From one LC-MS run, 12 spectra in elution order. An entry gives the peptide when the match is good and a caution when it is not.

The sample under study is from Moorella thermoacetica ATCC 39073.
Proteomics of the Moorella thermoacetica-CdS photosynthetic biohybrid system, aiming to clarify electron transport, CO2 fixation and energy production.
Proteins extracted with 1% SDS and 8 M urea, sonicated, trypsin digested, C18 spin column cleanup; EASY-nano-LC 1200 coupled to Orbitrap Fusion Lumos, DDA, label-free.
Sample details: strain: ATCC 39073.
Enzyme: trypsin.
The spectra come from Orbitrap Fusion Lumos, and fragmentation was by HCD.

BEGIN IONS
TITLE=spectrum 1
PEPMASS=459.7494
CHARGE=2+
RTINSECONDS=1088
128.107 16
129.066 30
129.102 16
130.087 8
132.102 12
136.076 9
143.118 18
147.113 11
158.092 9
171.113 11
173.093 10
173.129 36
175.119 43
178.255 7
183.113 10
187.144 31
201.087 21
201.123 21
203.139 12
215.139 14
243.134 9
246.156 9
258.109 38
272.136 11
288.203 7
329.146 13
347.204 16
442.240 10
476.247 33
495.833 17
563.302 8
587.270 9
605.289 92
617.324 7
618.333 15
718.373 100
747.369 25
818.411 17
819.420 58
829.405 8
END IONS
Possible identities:
1. VTIEETAR, probability 99%
Peaks accounted for:
158.092,y1-NH3
173.093,internal TA
173.129,a2
175.119,y1
183.113,b2-H2O
187.144,internal TI-CO
201.123,b2
215.139,internal TI
243.134,internal IE
246.156,y2
347.204,y3
476.247,y4
605.289,y5
718.373,y6
819.420,y7

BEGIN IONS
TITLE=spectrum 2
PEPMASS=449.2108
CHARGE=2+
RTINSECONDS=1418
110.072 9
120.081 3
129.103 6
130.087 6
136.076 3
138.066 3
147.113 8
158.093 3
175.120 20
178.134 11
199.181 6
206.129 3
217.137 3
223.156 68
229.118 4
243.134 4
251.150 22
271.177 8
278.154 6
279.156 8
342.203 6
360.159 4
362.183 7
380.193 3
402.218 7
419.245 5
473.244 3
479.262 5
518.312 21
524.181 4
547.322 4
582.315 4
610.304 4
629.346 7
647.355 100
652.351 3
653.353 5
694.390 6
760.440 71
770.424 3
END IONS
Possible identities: none found
A peptide near this m/z would explain some peaks: HIEVMIR/2 at m/z 449.25, with y1 175.120, b2 251.150, b3 380.193, y3 419.245, b4 479.262, y4 518.312, b5 610.304, y5 647.355, y6 760.440

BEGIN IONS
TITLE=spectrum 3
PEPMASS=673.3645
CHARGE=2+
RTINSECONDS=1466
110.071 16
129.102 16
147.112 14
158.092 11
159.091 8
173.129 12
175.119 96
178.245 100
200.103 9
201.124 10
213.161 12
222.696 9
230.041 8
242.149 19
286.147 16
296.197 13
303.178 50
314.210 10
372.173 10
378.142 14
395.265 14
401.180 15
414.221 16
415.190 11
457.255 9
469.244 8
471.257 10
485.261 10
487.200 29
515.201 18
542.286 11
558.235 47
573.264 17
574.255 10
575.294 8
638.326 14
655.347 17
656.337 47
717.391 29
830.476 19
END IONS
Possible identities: unassigned

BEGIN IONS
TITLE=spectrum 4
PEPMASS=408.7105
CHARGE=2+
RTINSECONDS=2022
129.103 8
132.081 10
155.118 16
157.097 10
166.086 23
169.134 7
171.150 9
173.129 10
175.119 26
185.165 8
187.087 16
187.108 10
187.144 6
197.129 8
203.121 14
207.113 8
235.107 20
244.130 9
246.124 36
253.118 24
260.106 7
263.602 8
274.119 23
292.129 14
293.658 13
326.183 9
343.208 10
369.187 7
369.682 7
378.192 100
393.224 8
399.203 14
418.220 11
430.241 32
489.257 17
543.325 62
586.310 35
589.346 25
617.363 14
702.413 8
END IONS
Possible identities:
1. VMPAGWR, probability 60%
Peaks accounted for:
175.119,y1
203.121,a2
293.658,y5^2
399.203,b4
418.220,y3
489.257,y4
586.310,y5

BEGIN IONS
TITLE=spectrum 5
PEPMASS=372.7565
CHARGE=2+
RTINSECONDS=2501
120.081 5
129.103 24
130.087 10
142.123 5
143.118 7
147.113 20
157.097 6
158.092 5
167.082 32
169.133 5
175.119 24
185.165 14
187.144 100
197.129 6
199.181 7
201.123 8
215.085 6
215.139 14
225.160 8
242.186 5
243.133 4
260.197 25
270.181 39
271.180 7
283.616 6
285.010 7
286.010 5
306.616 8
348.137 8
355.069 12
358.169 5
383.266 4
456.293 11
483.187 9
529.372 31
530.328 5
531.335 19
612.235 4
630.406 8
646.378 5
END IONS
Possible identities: no peptide assigned

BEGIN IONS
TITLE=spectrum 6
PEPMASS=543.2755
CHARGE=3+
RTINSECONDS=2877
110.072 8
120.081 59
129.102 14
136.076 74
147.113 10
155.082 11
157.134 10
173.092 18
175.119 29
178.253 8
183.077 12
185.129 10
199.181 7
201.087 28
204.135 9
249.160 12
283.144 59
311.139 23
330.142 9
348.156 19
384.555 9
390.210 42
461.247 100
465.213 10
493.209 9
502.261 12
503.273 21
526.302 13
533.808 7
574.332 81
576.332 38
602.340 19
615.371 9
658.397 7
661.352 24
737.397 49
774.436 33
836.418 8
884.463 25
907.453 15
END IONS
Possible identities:
1. AHMVTADGSGVVWAAR, probability 60%
Peaks accounted for:
110.072,imm(H)
175.119,y1
503.273,y4
602.340,y5
884.463,y9-H2O

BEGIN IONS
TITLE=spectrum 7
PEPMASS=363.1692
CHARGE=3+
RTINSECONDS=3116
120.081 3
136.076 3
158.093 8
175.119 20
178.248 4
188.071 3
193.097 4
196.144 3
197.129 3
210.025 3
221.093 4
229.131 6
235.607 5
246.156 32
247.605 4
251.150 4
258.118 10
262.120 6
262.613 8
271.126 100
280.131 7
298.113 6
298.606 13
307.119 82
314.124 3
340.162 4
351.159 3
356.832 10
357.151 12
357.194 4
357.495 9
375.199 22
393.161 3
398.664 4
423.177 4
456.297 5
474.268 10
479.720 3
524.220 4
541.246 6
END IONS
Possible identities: none found

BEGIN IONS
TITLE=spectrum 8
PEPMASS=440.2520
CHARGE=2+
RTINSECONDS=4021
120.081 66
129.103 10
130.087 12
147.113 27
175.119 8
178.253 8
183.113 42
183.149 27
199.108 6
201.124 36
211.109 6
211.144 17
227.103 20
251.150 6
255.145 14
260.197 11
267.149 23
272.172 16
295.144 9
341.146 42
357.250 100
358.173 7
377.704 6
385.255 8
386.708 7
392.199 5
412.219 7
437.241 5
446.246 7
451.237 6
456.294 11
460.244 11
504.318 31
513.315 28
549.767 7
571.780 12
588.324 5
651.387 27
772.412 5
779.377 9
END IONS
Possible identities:
1. EVFFPIK, probability 95%
Peaks accounted for:
120.081,imm(F)
129.103,y1-H2O
130.087,y1-NH3
147.113,y1
183.149,internal PI-CO
201.124,a2
211.109,b2-H2O
211.144,internal PI
260.197,y2
267.149,internal FF-CO
295.144,internal FF
357.250,y3
358.173,b3-H2O
392.199,internal FFP
504.318,y4
651.387,y5
Probable second peptide in the scan: LHIHSPSFVNLGALPR/4 at m/z 440.25, with y1 175.119, b2 251.150, y2 272.172, y3 385.255, y4 456.294, y5 513.315, b5 588.324, b7 772.412

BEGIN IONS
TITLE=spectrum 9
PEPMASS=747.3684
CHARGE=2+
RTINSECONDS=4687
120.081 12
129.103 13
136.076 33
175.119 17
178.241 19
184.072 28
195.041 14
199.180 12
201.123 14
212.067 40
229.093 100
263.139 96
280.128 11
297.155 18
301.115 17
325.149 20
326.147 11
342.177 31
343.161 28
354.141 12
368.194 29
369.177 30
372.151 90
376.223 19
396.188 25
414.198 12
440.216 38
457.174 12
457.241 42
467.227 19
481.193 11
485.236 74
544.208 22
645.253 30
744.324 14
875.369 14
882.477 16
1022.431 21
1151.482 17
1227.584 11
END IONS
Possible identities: unknown

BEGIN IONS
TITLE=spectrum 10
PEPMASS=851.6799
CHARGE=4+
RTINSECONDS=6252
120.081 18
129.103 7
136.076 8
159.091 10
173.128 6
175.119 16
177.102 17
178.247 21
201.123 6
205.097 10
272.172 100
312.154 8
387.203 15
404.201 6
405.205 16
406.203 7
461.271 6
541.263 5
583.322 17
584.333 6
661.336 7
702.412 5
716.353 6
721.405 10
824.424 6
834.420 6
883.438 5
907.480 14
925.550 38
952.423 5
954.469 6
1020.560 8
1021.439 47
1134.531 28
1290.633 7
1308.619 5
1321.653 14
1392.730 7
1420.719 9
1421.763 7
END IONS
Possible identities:
1. GFLSLPSLNEIYHITHPAGDVSTANGEPVDPR, probability 60%
Peaks accounted for:
120.081,imm(F)
136.076,imm(Y)
175.119,y1
177.102,a2
205.097,b2
272.172,y2
312.154,internal PVD
387.203,y3
541.263,internal PSLNE
583.322,y5
883.438,y8
954.469,y9

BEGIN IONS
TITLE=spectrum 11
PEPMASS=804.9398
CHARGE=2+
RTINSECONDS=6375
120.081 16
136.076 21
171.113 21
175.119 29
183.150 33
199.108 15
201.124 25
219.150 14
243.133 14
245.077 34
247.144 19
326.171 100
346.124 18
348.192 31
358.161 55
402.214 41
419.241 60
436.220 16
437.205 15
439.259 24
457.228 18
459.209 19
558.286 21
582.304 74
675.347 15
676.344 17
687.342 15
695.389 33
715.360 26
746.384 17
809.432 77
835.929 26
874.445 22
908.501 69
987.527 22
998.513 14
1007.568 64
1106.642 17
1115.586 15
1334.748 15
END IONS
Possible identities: not identified

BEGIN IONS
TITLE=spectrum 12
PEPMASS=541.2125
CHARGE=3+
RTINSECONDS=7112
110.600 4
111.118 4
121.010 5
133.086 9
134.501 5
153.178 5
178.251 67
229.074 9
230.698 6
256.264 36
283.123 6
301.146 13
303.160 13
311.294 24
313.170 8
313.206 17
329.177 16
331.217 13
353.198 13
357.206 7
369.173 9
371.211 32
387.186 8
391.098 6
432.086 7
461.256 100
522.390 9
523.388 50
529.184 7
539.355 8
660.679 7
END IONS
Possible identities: unidentified